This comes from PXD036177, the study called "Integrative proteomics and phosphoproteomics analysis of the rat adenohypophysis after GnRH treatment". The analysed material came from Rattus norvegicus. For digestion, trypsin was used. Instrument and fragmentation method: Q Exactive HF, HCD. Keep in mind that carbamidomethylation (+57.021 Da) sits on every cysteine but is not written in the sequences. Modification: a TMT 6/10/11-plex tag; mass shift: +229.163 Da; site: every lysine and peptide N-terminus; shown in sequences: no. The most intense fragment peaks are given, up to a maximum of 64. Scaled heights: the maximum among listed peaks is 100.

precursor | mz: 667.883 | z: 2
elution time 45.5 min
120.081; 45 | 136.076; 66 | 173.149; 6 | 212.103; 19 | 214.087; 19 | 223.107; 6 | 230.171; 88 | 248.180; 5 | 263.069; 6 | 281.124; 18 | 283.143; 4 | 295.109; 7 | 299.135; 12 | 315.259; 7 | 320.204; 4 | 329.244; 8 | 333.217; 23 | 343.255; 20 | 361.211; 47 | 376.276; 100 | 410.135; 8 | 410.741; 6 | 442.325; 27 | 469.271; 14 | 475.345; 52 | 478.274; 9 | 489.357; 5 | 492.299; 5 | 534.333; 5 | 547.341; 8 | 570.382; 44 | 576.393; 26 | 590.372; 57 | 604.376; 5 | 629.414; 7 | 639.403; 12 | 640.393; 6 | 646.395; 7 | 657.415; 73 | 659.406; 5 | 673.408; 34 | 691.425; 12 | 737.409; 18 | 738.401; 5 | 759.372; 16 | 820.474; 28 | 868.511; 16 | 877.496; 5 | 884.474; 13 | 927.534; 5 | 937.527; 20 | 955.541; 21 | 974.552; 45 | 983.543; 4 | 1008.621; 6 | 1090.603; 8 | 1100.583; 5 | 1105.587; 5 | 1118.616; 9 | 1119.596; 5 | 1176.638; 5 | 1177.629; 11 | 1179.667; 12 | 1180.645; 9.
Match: MPWDSIK [99%]
Share of listed intensity explained: 33%; Bonds covered: 6 of 6; Measured neutral mass: 1333.751 Da
Matched peaks:
| m/z | ion |
|---|---|
| 376.276 | y1 |
| 230.171 | cleaved tag |
| 361.211 | b1 |
| 974.552 | y6 |
| 673.408 | y4-H2O |
| 576.393 | y3 |
| 333.217 | a1 |
| 759.372 | b4 |
| 691.425 | y4 |
| 489.357 | y2 |
| 877.496 | y5 |